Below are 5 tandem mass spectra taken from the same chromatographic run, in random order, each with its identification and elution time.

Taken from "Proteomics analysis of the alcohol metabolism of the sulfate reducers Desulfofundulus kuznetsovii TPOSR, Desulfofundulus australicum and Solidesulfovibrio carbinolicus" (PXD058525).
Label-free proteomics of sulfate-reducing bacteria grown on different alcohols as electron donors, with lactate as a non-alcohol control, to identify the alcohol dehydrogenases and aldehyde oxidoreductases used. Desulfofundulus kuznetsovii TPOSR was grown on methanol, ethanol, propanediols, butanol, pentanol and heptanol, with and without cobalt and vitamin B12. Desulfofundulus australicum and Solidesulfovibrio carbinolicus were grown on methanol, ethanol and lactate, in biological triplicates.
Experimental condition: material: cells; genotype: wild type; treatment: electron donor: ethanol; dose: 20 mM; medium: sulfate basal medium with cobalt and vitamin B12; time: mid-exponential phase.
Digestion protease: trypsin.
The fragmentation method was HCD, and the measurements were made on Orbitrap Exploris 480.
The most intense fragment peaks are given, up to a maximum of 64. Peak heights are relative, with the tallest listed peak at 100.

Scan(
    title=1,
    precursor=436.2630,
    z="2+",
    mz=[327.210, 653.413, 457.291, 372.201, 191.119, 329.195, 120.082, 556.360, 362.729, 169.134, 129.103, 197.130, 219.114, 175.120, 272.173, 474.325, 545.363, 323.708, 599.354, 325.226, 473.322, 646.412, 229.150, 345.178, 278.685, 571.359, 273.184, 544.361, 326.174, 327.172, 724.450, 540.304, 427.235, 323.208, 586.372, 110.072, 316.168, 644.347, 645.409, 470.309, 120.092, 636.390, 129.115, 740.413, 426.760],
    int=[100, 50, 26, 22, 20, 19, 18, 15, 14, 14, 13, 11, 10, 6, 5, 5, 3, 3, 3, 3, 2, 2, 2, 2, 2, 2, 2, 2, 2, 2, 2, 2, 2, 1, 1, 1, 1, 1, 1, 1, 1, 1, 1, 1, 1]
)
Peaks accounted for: 120.082 (immonium F), 129.115 (immonium R), 169.134 (int PV-CO), 175.120 (y1), 191.119 (a2), 197.130 (int PV), 219.114 (b2), 229.150 (y4++), 272.173 (b5++), 278.685 (y5++), 316.168 (b3), 325.226 (int PVK), 327.210 (y6++), 329.195 (y3), 362.729 (y7++), 457.291 (y4), 556.360 (y5), 636.390 (y6-NH3), 653.413 (y6), 724.450 (y7)
ID: FAPVKPGR - almost certain
tR = 8.2 min

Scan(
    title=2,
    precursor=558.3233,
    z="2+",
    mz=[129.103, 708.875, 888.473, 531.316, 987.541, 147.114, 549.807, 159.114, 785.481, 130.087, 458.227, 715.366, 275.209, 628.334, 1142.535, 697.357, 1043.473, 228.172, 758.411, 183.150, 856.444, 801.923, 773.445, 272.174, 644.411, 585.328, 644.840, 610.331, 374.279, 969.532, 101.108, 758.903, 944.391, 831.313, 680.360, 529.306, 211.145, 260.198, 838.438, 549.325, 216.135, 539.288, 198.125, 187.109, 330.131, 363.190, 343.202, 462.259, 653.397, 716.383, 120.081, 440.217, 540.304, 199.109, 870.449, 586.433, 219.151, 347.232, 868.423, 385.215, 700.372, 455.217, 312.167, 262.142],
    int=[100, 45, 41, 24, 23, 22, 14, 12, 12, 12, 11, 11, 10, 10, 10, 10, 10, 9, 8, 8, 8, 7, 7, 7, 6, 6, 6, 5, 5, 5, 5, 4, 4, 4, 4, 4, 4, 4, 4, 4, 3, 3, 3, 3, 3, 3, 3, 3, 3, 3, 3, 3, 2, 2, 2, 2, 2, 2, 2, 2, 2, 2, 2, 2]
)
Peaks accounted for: 101.108 (a1), 129.103 (y1-H2O), 130.087 (y1-NH3), 147.114 (y1), 211.145 (b2-NH3), 228.172 (b2), 260.198 (y2), 343.202 (b3), 347.232 (y3), 385.215 (b7++), 455.217 (b4-NH3), 531.316 (y5), 549.807 (parent-NH3++), 585.328 (b5), 773.445 (y7), 838.438 (b8-H2O), 856.444 (b8), 888.473 (y8), 969.532 (b9), 987.541 (y9)
ID: KVDELPSSIK - almost certain
tR = 14.7 min

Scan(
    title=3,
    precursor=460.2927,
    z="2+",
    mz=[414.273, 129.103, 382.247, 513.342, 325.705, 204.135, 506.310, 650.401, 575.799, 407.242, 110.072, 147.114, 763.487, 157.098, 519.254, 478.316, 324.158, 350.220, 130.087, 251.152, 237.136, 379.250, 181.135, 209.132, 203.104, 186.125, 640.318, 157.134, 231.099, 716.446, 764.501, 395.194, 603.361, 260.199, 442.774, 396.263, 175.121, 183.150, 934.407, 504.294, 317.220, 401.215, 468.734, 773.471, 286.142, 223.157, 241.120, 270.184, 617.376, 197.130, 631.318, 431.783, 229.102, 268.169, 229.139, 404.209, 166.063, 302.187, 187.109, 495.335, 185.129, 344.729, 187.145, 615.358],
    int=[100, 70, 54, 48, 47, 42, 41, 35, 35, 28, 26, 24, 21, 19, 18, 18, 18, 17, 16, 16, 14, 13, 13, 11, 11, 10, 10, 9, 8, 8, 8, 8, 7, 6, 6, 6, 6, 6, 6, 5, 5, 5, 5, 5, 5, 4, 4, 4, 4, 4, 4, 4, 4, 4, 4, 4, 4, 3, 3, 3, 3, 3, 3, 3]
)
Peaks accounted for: 110.072 (immonium H), 129.103 (a2), 130.087 (y1-NH3), 147.114 (y1), 157.098 (b2), 186.125 (y2-H2O), 187.109 (y2-NH3), 197.130 (int VP), 204.135 (y2), 223.157 (int LH-CO), 237.136 (int HV), 251.152 (int LH), 268.169 (int PLG), 270.184 (b3), 302.187 (b6++), 317.220 (y3), 325.705 (y6++), 350.220 (int VLH), 379.250 (a4), 382.247 (y7++), 396.263 (y4-H2O), 407.242 (b4), 414.273 (y4), 431.783 (y8++), 478.316 (a5), 506.310 (b5), 513.342 (y5), 603.361 (b6), 650.401 (y6), 716.446 (b7), 763.487 (y7), 773.471 (b8)
ID: GVLHVPLGK - almost certain
tR = 18.2 min

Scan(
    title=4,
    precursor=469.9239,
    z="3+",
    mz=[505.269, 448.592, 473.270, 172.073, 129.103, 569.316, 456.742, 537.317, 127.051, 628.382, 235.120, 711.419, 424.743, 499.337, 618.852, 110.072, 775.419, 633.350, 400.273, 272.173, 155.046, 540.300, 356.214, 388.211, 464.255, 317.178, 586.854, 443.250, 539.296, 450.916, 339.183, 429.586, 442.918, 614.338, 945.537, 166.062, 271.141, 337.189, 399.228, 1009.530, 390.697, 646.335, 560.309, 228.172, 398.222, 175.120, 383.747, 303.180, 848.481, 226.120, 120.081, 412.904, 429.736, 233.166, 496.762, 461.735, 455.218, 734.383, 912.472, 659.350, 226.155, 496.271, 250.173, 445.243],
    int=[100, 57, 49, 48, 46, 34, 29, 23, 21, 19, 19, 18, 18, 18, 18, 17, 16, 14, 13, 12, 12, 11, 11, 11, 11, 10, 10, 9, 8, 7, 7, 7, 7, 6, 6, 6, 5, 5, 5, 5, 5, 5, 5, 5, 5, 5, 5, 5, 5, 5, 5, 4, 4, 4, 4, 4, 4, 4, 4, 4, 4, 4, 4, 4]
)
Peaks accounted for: 110.072 (immonium H), 155.046 (b2-NH3), 172.073 (b2), 175.120 (y1), 226.155 (int KP), 228.172 (int VK), 235.120 (int PH), 250.173 (y4++), 271.141 (b3), 272.173 (y2), 317.178 (b6++), 356.214 (y6-CH4SO++), 388.211 (y6++), 390.697 (b7++), 400.273 (y3), 412.904 (y10+++), 424.743 (y7-CH4SO++), 448.592 (parent-CH4SO+++), 450.916 (y11+++), 455.218 (b8++), 456.742 (y7++), 473.270 (y8-CH4SO++), 499.337 (y4), 505.269 (y8++), 537.317 (y9-CH4SO++), 560.309 (y9-H2O++), 569.316 (y9++), 586.854 (y10-CH4SO++), 618.852 (y10++), 628.382 (y5), 633.350 (b6), 711.419 (y6-CH4SO), 775.419 (y6), 848.481 (y7-CH4SO), 912.472 (y7), 945.537 (y8-CH4SO), 1009.530 (y8)
ID: GNVKPHM[Oxidation]EVKPR - almost certain
tR = 6.2 min

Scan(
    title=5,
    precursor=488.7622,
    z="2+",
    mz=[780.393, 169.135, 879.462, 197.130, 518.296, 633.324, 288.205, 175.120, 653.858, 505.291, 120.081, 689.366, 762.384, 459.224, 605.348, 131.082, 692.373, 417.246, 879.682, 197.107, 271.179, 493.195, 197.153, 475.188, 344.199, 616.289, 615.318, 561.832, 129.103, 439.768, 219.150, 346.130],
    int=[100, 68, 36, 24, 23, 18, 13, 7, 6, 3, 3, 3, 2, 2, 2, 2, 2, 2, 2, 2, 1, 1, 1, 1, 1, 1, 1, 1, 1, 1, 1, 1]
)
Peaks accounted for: 120.081 (immonium F), 169.135 (a2), 175.120 (y1), 197.130 (b2), 271.179 (y2-NH3), 288.205 (y2), 344.199 (b3), 346.130 (int DTE), 417.246 (y3), 459.224 (b4), 493.195 (int FDTE), 518.296 (y4), 615.318 (y5-H2O), 633.324 (y5), 762.384 (y6-H2O), 780.393 (y6), 879.462 (y7)
ID: PVFDTEIR - almost certain
tR = 29.7 min